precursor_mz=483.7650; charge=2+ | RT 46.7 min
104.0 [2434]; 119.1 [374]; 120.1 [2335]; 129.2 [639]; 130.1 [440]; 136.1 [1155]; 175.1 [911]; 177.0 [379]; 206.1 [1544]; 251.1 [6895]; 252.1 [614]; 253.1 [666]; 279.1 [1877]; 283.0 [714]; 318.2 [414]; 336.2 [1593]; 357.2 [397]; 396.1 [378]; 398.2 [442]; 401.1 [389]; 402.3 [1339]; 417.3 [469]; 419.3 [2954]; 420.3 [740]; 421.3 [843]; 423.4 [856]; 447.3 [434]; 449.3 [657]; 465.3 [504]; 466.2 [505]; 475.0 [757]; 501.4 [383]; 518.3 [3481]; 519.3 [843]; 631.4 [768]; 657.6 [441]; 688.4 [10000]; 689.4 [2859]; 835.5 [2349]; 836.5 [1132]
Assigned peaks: 120.1 (imm F) | 175.1 (y1+) | 251.1 (a2+) | 279.1 (b2+) | 318.2 (b3-H2O+) | 336.2 (b3+) | 402.3 (y3-NH3+) | 419.3 (y3+) | 420.3 (y3+ M+1) | 421.3 (a4+) | 449.3 (b4+) | 475.0 (parent-H2O++) | 518.3 (y4+) | 519.3 (y4+ M+1) | 631.4 (y5+) | 688.4 (y6+) | 689.4 (y6+ M+1) | 835.5 (y7+) | 836.5 (y7+ M+1)
Matches: {"MFGIVPFR": 0.99}
Modified residues: none; Elemental formula: C47H71N11O9S; Calculated mass: 965.5157 Da; Intensity explained: 75%; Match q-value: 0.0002; Species: Ruminiclostridium cellulolyticum; Order not shown by the fragments: P6-F7

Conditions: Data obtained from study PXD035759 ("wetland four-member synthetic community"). Conditions of this sample: organism: Ruminiclostridium cellulolyticum + Desulfovibrio vulgaris + Methanospirillum hungatei + Methanosaeta concilii; strain: H10 + Hildenborough + JF-1 + GP6; material: cells (quad-culture cell pellet); medium: modified VM medium with 10 g/L cellulose. The peptides come from proteins digested with trypsin. The instrument was LTQ Orbitrap Elite, and the fragmentation method was HCD. The fragment scans are low resolution (about ±0.5 m/z).